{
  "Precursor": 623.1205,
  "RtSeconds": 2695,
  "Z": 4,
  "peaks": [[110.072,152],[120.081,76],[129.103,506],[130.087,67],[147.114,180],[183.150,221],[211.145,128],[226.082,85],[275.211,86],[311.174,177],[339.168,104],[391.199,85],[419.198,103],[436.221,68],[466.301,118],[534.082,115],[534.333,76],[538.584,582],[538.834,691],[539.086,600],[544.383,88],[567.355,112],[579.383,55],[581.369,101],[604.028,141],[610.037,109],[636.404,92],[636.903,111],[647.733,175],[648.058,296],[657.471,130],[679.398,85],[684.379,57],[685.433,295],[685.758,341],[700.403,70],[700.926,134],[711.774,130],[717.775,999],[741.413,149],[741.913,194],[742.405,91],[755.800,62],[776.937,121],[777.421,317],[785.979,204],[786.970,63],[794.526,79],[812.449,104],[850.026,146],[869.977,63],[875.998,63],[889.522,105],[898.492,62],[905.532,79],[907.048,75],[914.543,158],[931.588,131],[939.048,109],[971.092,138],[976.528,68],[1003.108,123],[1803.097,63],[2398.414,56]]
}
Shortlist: {"(pyro)-ENLPLLEKGIENLIHHIGIVKK": "fair, 70%"}
Precursor neutral mass: 2488.453 Da
What each peak is: 717.775 y19^3+; 538.834 y19^4+ M+1; 539.086 y19^4+ M+2; 538.584 y19^4+; 129.103 y1-18; 685.433 y18^3+; 785.979 y14^2+; 147.114 y1; 311.174 a3; 647.733 y17^3+; 914.543 y16^2+; 110.072 immonium H; 850.026 y15^2+; 971.092 y17^2+; 700.926 y12^2+; 931.588 y8; 657.471 y6; 466.301 y8^2+; 636.903 y11^2+ M+1; 610.037 y16^3+; 339.168 b3; 419.198 b4-17; 581.369 int. PLLEK; 636.404 y11^2+; 544.383 y5; 275.211 y2; 226.082 b2; 794.526 y7; 905.532 y16-18^2+; 436.221 b4; 130.087 y1-17; 579.383 y10^2+

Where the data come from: organism=Desulfofundulus sp. TPOSR. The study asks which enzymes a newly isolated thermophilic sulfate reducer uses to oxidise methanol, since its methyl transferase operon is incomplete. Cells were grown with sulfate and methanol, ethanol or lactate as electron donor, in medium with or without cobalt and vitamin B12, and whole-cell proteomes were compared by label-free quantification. Recorded for this sample: strain: TPOSR (DSM 110707); genome: GCF_011393055.1; material: cells; treatment: lactate (20 mM) as electron donor; time: mid-exponential phase. The protease here was trypsin. These are HCD spectra acquired on Orbitrap Exploris 480.